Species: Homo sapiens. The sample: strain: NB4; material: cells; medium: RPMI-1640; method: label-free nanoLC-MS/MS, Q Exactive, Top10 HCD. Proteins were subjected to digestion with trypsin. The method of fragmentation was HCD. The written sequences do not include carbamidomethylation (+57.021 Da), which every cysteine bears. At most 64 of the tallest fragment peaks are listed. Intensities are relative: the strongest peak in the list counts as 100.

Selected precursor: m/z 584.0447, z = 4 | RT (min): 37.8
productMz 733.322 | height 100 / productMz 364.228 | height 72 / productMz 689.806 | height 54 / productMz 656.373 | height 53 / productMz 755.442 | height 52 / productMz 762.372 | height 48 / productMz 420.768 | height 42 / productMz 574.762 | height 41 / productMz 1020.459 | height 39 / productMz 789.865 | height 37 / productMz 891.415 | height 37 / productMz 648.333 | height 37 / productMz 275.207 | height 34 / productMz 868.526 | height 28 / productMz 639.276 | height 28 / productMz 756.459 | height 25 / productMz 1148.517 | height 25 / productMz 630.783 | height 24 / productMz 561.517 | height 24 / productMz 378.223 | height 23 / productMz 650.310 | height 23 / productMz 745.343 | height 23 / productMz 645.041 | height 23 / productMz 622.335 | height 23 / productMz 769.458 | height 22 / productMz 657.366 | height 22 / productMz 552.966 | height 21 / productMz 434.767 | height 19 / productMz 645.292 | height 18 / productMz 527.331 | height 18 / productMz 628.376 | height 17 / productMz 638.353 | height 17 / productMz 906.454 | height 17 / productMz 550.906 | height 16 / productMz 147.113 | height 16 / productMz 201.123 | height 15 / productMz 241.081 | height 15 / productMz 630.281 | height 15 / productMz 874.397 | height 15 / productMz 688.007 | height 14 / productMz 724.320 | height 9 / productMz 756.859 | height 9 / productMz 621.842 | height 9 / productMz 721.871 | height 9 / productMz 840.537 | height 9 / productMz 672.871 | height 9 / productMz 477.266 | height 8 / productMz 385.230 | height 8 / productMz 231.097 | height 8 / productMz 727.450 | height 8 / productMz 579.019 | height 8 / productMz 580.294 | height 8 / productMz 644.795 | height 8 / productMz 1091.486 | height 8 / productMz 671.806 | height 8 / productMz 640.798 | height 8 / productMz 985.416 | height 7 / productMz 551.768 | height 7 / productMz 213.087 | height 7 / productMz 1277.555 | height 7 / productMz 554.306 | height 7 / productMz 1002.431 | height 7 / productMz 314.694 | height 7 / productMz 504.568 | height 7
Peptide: RKLEEVLSTEGAEENGNSDKK
Confidence in the match: high, 99%
Molecular formula: C95H161N29O39 | Matched intensity: 63% | Cleavages seen: 15 of 20 | Source protein: Protein phosphatase 1G (PPM1G, O15355) | Residues: 520-540 | Protein's organism: Homo sapiens
Marked peaks:
m/z 733.322: y14^2
m/z 689.806: y13^2
m/z 656.373: b5
m/z 755.442: b6
m/z 762.372: y7
m/z 574.762: y11^2
m/z 1020.459: y9
m/z 789.865: y15^2
m/z 891.415: y8
m/z 648.333: y6
m/z 275.207: y2
m/z 868.526: b7
m/z 639.276: y12^2
m/z 1148.517: y11
m/z 378.223: b6^2
m/z 745.343: y7-NH3
m/z 434.767: b7^2
m/z 527.331: b4
m/z 628.376: a5
m/z 638.353: b5-H2O
m/z 147.113: y1
m/z 201.123: int. LS
m/z 630.281: y12-H2O^2
m/z 874.397: y8-NH3
m/z 724.320: y14-H2O^2
m/z 621.842: b11^2
m/z 721.871: b13^2
m/z 477.266: y4
m/z 231.097: int. TE
m/z 727.450: a6
m/z 1091.486: y10
m/z 213.087: int. TE-H2O
m/z 1277.555: y12